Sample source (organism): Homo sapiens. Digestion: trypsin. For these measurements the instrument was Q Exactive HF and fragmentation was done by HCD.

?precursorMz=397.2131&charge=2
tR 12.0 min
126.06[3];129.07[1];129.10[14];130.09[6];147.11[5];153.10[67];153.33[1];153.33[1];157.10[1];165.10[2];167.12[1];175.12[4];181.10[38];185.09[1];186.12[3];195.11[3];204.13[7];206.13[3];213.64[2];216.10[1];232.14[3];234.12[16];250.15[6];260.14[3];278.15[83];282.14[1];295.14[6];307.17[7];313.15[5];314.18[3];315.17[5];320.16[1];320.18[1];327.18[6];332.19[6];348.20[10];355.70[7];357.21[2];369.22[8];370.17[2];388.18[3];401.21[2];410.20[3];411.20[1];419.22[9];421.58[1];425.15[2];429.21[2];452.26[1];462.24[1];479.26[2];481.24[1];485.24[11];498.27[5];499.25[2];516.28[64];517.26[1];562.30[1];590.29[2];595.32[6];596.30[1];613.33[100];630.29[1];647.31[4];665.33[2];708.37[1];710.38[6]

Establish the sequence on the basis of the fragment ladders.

From precursor m/z 397.2131 and charge 2+, the neutral mass comes to 792.412 Da.

The y-ion series, read from the C-terminus, with a start of 19.018 (water plus a proton):
y1 147.11: +128.09 = K
y2 204.13: +57.02 = G
y3 332.19: +128.06 = Q
y4 419.22: +87.03 = S
y5 516.28: +97.06 = P
y6 613.33: +97.05 = P
y7 710.38: +97.05 = P
Difference between MH+ and the last y ion: 83.04 = T(-18.01)

b series, read from the N-terminus, starting from a proton (1.007):
b? 181.10: +180.09 = a gap (residues unknown)
b? 278.15: +97.05 = P
b? 462.24: +184.09 = a gap, perhaps P + S
b? 590.29: +128.05 = Q
b? 647.31: +57.02 = G
The whole peptide (MH+ - H2O) lies 128.10 above the last b ion, matching K

The matched sequence, T(-h2o)PPPSQGK, has a theoretical mass of 792.413 Da.

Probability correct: 0.90
Fragment ions: 147.11 [y1] | 204.13 [y2] | 332.19 [y3] | 419.22 [y4] | 516.28 [y5] | 613.33 [y6] | 307.17 [y6(2+)] | 710.38 [y7] | 355.70 [y7(2+)] | 181.10 [b2] | 278.15 [b3] | 462.24 [b5] | 590.29 [b6] | 647.31 [b7] | 129.10 [y1-H2O] | 130.09 [y1-NH3] | 186.12 [y2-H2O] | 314.18 [y3-H2O] | 315.17 [y3-NH3] | 401.21 [y4-H2O] | 498.27 [y5-H2O] | 499.25 [y5-NH3] | 595.32 [y6-H2O] | 596.30 [y6-NH3] | 260.14 [b3-H2O] | 630.29 [b7-NH3] | 153.10 [a2] | 250.15 [a3] | 562.30 [a6] | 157.10 [PS-CO internal] | 167.12 [PP-CO internal] | 185.09 [PS internal] | 195.11 [PP internal] | 216.10 [SQ internal] | 282.14 [PPS internal] | 295.14 [PSQ-H2O internal] | 313.15 [PSQ internal] | 370.17 [PSQG internal] | 410.20 [PPSQ internal]